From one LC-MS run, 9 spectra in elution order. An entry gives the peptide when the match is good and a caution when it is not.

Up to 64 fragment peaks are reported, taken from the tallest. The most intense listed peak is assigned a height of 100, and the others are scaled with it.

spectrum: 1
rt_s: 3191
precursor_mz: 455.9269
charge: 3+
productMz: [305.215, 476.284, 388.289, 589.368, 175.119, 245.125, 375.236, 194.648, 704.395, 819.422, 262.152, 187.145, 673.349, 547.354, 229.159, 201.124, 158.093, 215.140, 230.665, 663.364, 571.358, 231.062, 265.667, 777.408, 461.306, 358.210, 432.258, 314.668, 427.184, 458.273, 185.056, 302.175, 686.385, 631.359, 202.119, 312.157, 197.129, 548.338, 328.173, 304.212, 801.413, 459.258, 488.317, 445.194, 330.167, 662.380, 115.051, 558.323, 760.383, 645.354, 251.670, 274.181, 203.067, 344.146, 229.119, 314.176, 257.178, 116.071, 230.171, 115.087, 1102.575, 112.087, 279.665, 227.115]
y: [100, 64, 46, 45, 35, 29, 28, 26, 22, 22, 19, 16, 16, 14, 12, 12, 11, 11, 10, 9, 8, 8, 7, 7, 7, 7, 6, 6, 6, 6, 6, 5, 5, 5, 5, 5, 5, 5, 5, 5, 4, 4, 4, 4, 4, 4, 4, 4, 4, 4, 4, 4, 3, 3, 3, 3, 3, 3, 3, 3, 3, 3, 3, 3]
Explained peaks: y1 +R (175.119); y2 +S (262.152); y3 +L (375.236); y4 +T (476.284); y5 +L (589.368); y6 +D (704.395); y7 +D (819.422); b2 +NK[+304.2071] (547.354); b2++ (274.181); b3 +D (662.380); b4 +D (777.408); y1-NH3 (158.093); y2-NH3 (245.125); y3-NH3 (358.210); y4-H2O (458.273); y4-NH3 (459.258); y5-H2O (571.358); y6-H2O (686.385); y7-H2O (801.413); b2-NH3++ (265.667); b3-NH3 (645.354); b4-NH3 (760.383); int. LT-CO (187.145); int. LT-H2O (197.129); int. LS (201.124); int. DD-CO (203.067); int. LT (215.140); int. DL (229.119); int. DD (231.062); int. DLT-H2O (312.157); int. DLT (330.167); int. DDL (344.146); int. DDLT (445.194); int. K[+304.2071]D (548.338); int. K[+304.2071]DD (663.364); imm(R-NH3) (112.087); tag ion (305.215)
Proposed peptide: NK[+304.2071]DDLTLSR (prob. 99%)
Elemental formula: C51[13C]7H101N15[15N]2O20
Monoisotopic mass: 1364.7584 Da
Error: +0.3 ppm
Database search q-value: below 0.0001
Measured neutral mass: 1364.759 Da

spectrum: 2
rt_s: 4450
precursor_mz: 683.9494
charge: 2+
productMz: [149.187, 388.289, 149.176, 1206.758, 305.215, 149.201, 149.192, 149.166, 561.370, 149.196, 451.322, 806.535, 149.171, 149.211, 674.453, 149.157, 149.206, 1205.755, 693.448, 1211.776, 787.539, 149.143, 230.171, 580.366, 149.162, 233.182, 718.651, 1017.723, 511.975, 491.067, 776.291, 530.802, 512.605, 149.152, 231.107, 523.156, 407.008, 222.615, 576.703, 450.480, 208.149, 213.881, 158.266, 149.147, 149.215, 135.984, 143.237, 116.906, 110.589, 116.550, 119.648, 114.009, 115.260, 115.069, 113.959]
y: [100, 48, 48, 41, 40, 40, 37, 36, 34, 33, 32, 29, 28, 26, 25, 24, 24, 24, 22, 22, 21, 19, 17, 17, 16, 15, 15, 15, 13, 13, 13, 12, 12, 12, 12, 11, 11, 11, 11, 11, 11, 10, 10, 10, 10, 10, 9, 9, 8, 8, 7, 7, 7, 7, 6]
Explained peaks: y1 +K[+304.2071] (451.322); y2 +E (580.366); y3 +L (693.448); y4 +L (806.535); b3 +K[+304.2071]AG (561.370); b4 +L (674.453); b5 +L (787.539); tag ion (305.215)
Proposed peptide: K[+304.2071]AGLLEK[+304.2071] (prob. 20%) or [+304.2071]-KAGLLEK[+304.2071] (prob. 10%)
Measured neutral mass: 1365.884 Da

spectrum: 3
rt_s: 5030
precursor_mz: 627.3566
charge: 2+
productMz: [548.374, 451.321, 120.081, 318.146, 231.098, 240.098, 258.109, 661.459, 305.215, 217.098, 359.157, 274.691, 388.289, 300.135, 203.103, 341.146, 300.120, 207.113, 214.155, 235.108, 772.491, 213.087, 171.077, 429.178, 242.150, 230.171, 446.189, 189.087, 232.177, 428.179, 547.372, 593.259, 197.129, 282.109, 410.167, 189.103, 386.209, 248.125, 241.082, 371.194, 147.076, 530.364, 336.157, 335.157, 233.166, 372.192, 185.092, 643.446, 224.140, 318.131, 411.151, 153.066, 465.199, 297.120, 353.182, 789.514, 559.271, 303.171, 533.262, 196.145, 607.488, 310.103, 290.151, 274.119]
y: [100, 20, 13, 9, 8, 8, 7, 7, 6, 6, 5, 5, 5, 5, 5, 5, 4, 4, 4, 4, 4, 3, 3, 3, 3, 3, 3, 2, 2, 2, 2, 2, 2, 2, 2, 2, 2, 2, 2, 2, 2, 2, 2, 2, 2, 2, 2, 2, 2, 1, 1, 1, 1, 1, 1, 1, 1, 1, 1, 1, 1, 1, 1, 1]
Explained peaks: y1 +K[+304.2071] (451.321); y2 +P (548.374); y3 +L (661.459); y4 +Q (789.514); b2 +FS (235.108); b3 +T (336.157); b4 +E (465.199); b5 +Q (593.259); y2-H2O (530.364); y3-H2O (643.446); y4-NH3 (772.491); b2-H2O (217.098); b3-H2O (318.146); a2 (207.113); int. ST-H2O (171.077); int. ST (189.087); int. TE-CO (203.103); int. TE-H2O (213.087); int. QL-CO (214.155); int. TE (231.098); int. EQ-H2O (240.098); int. QL (242.150); int. EQ (258.109); int. STE-H2O (300.120); int. STE (318.131); int. TEQ-H2O (341.146); int. EQL-H2O (353.182); int. TEQ (359.157); int. EQL (371.194); int. STEQ (446.189); imm(F) (120.081); tag ion (305.215)
Proposed peptide: FSTEQLPK[+304.2071] (prob. 99%)
Elemental formula: C51[13C]7H93N11[15N]2O17
Monoisotopic mass: 1252.6988 Da
Error: -0.1 ppm
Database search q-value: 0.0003
Measured neutral mass: 1252.699 Da

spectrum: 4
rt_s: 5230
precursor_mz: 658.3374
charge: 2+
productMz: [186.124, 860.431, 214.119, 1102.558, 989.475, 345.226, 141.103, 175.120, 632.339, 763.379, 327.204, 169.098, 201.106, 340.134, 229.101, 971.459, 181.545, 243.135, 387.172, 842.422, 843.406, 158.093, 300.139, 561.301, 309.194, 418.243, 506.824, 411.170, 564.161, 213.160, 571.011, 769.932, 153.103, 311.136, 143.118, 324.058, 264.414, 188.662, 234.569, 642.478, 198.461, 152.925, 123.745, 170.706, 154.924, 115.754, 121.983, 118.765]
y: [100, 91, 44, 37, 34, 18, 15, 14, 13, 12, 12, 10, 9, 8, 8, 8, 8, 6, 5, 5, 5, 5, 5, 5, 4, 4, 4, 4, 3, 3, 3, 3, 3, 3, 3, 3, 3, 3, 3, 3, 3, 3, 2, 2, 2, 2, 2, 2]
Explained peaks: y1 +R (175.120); y3 +GL (345.226); y5 +SE (561.301); y6 +A (632.339); y7 +M (763.379); y8 +P (860.431); y9 +E (989.475); y10 +I (1102.558); b2 +NV (214.119); b3 +I (327.204); b9 (971.459); y1-NH3 (158.093); y8-NH3 (843.406); b3-H2O (309.194); a2 (186.124); int. PM-CO (201.106); int. VI (213.160); int. PM (229.101); int. IE (243.135); int. PMA (300.139); int. PMAS (387.172)
Proposed peptide: NVIEPMASEGLR (prob. 99%)
Elemental formula: C55H94N16O19S
Monoisotopic mass: 1314.6602 Da
Error: +0.0 ppm
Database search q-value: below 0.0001
Measured neutral mass: 1314.660 Da

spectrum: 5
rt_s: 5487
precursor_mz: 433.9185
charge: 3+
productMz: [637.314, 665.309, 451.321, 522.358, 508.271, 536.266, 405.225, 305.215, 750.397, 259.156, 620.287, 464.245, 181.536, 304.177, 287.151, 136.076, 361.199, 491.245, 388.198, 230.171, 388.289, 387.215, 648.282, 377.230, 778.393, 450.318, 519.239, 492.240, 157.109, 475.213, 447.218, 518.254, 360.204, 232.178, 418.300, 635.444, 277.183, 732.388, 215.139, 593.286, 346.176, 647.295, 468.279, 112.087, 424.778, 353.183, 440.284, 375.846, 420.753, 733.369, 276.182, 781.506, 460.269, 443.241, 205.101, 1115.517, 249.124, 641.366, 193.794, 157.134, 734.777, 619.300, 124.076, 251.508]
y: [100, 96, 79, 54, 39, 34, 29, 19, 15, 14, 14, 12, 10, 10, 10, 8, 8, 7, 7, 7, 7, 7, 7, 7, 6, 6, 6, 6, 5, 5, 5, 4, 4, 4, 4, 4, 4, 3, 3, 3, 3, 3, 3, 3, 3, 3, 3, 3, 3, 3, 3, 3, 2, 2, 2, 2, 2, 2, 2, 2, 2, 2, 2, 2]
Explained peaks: y1 +K[+304.2071] (451.321); y2 +A (522.358); y3 +L (635.444); b2 +RF (304.177); b3 +T (405.225); b4 +M (536.266); b5 +E (665.309); b6 +L (778.393); b2-NH3 (287.151); b3-H2O (387.215); b3-NH3 (388.198); b4-H2O (518.254); b4-NH3 (519.239); b5-H2O (647.295); b5-NH3 (648.282); a2 (276.182); a3 (377.230); a4 (508.271); a5 (637.314); a6 (750.397); int. FT (249.124); imm(R-NH3) (112.087); tag ion (305.215)
Proposed peptide: RFTMELAK[+304.2071] (prob. 99%)
Elemental formula: C52[13C]7H99N13[15N]2O15S
Monoisotopic mass: 1298.7341 Da
Error: -0.4 ppm
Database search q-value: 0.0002
Measured neutral mass: 1298.734 Da

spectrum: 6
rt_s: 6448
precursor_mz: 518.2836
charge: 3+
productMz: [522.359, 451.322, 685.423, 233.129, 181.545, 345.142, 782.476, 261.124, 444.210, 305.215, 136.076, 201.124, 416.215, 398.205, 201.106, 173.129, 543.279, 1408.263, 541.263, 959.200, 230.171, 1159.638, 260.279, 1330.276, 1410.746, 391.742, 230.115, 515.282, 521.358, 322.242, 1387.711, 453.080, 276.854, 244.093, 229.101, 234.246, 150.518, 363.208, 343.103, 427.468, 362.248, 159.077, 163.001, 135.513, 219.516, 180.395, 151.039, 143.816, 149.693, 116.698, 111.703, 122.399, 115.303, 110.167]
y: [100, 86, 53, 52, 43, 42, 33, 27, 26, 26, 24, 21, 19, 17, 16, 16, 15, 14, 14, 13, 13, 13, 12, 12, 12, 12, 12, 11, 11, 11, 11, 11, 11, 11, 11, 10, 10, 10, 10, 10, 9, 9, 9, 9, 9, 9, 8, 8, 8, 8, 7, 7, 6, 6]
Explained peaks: y1 +K[+304.2071] (451.322); y2 +A (522.359); y3 +Y (685.423); y4 +P (782.476); y4++ (391.742); b2 +VT (201.124); b5 +GAD (444.210); b6 +V (543.279); a2 (173.129); a5 (416.215); a6 (515.282); int. TGA (230.115); int. GAD (244.093); int. TGAD (345.142); imm(Y) (136.076); tag ion (305.215)
Proposed peptide: VTGADVPMPYAK[+304.2071] (prob. 99%)
Elemental formula: C64[13C]7H114N14[15N]2O20S
Monoisotopic mass: 1551.8292 Da
Error: -0.1 ppm
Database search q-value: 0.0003
Measured neutral mass: 1551.829 Da

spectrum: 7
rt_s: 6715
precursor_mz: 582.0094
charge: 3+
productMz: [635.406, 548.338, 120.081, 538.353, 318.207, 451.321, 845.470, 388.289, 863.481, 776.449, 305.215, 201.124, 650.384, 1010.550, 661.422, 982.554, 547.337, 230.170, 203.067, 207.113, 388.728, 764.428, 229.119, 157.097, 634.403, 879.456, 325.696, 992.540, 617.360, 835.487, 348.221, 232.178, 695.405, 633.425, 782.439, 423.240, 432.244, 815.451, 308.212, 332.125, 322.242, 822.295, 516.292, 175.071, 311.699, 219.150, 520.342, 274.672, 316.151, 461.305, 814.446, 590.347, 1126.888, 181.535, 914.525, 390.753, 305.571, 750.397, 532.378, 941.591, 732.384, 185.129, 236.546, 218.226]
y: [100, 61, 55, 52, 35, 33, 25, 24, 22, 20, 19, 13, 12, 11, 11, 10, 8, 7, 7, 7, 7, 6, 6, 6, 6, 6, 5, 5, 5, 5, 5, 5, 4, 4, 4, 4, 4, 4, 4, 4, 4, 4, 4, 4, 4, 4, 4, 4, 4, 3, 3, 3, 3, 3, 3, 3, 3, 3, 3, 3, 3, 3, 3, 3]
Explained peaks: y1 +K[+304.2071] (451.321); y2 +S (538.353); y3 +P (635.406); y3++ (318.207); b2 +K[+304.2071]D (548.338); b2++ (274.672); b3 +I (661.422); b4 +D (776.449); b4++ (388.728); b5 +S (863.481); b5++ (432.244); b6 +F (1010.550); b5-H2O (845.470); b5-H2O++ (423.240); b6-H2O (992.540); a2 (520.342); a3 (633.425); a5 (835.487); a6 (982.554); int. DS-CO (175.071); int. DI-CO (201.124); int. DS (203.067); int. DI (229.119); int. IDS (316.151); imm(F) (120.081); tag ion (305.215)
Proposed peptide: K[+304.2071]DIDSFVPSK[+304.2071] (prob. 95%)
Elemental formula: C67[13C]14H132N14[15N]4O23
Monoisotopic mass: 1743.0064 Da
Error: -0.0 ppm
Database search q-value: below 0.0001
Measured neutral mass: 1743.006 Da

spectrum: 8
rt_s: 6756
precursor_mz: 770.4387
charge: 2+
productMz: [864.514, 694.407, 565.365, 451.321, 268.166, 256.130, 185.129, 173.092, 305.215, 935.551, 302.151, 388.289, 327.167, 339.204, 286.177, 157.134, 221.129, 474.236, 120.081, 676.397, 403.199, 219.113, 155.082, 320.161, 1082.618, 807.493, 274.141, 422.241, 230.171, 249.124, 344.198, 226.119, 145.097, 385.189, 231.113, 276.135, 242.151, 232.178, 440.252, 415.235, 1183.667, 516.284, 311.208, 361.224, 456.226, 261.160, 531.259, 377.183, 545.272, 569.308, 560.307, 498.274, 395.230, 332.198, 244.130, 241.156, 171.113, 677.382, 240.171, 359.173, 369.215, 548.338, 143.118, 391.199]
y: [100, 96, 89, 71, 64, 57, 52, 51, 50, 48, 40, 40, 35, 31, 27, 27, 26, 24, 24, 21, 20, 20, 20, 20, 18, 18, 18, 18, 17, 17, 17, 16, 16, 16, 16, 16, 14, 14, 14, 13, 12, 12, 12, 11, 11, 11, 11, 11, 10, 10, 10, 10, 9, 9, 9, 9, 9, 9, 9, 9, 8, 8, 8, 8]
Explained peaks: y1 +K[+304.2071] (451.321); y2 +N (565.365); y3 +E (694.407); y4 +I (807.493); y5 +G (864.514); y6 +A (935.551); y7 +F (1082.618); y8 +T (1183.667); b2 +LA (185.129); b3 +T (286.177); y2-NH3 (548.338); y3-H2O (676.397); y3-NH3 (677.382); b3-H2O (268.166); b4-H2O (339.204); b5-H2O (440.252); a2 (157.134); int. GI-CO (143.118); int. AT-CO (145.097); int. AT-H2O (155.082); int. GI (171.113); int. AT (173.092); int. FA (219.113); int. TF-CO (221.129); int. ATA-H2O (226.119); int. TF-H2O (231.113); int. AGI (242.151); int. ATA (244.130); int. TF (249.124); int. TAT-H2O (256.130); int. TAT (274.141); int. FAG (276.135); int. ATF-H2O (302.151); int. ATF (320.161); int. TFAG (377.183); int. ATFA (391.199); imm(F) (120.081); tag ion (305.215)
Proposed peptide: LATATFAGIENK[+304.2071] (prob. 99%)
Elemental formula: C63[13C]7H115N15[15N]2O21
Monoisotopic mass: 1538.8629 Da
Error: -0.0 ppm
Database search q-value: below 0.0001
Measured neutral mass: 1538.863 Da

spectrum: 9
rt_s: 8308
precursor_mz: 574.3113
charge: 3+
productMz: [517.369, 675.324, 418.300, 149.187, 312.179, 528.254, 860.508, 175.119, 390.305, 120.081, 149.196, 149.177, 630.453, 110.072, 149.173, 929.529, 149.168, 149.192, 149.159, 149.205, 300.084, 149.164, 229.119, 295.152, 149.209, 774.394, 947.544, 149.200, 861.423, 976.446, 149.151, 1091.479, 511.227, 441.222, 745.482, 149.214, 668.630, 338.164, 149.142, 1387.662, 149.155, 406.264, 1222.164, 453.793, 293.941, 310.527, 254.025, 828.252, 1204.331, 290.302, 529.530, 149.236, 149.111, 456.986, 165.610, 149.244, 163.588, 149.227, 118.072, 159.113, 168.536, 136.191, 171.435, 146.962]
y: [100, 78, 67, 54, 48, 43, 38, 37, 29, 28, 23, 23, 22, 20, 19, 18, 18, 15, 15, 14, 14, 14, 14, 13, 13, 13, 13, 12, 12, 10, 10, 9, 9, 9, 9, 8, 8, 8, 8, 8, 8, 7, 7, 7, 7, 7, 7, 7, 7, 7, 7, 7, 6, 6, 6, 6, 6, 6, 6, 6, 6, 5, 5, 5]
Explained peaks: y1 +R (175.119); y2 +H (312.179); y3 +E (441.222); y4 +S (528.254); y5 +F (675.324); y5++ (338.164); y6 +V (774.394); y7 +S (861.423); y8 +N[+0.9840] (976.446); y9 +D (1091.479); b1 +[+304.2071]-I (418.300); b2 +V (517.369); b3 +L (630.453); b4 +D (745.482); b5 +N[+0.9840] (860.508); b6 +S (947.544); y2-NH3 (295.152); y4-NH3 (511.227); b6-H2O (929.529); a1 (390.305); int. LD (229.119); imm(H) (110.072); imm(F) (120.081)
Proposed peptide: [+304.2071]-IVLDN[+0.9840]SVFSEHR (prob. 99%)
Elemental formula: C70[13C]7H122N18[15N]2O24
Monoisotopic mass: 1719.9116 Da
Error: +0.3 ppm
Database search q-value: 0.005
Measured neutral mass: 1719.912 Da

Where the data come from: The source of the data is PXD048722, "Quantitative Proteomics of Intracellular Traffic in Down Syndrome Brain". Sample origin: Mus musculus. Cortex synaptic (Triton-insoluble) fraction; urea/thiourea extraction, barocycler trypsin digestion, TMTpro 16plex labelling, high-pH reversed-phase fractionation with concatenation; nanoLC C18 on Orbitrap Eclipse with FAIMS (CV -45/-60/-75), HCD MS2. Sample details: strain: Ts65Dn x B6C3F1 offspring; material: cerebral cortex synaptic fraction; extract: Triton-insoluble synaptic fraction. Digestion: trypsin.